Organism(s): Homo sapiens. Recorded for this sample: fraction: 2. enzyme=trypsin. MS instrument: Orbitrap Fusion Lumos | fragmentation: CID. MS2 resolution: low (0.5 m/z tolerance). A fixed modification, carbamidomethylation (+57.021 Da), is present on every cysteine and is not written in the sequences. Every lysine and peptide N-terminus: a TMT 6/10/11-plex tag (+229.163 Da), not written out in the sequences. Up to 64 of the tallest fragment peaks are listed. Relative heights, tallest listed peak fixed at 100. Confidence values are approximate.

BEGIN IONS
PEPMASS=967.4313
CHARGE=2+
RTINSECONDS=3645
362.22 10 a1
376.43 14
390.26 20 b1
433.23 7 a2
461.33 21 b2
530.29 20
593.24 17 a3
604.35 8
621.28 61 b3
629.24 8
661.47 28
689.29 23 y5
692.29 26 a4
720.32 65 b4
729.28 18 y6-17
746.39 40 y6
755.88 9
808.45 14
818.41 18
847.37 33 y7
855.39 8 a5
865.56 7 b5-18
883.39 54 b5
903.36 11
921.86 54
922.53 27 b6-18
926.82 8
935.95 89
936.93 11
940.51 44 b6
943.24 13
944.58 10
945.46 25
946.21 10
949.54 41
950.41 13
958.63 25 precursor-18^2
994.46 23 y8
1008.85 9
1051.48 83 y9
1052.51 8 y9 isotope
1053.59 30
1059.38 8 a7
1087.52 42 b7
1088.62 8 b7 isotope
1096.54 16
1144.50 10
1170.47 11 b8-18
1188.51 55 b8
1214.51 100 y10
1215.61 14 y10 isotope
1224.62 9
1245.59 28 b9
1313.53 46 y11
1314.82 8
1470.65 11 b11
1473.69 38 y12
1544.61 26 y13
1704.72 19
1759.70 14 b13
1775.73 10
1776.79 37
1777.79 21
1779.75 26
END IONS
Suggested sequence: CACVYGFTGPQCER (confidence 99%)
Mass error: -0.2 ppm
Bonds covered: 11 of 13
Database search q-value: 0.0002
Protein match: Fibrillin-2 (FBN2, P35556)
Residues the ladder does not order: P10-Q11, C12-E13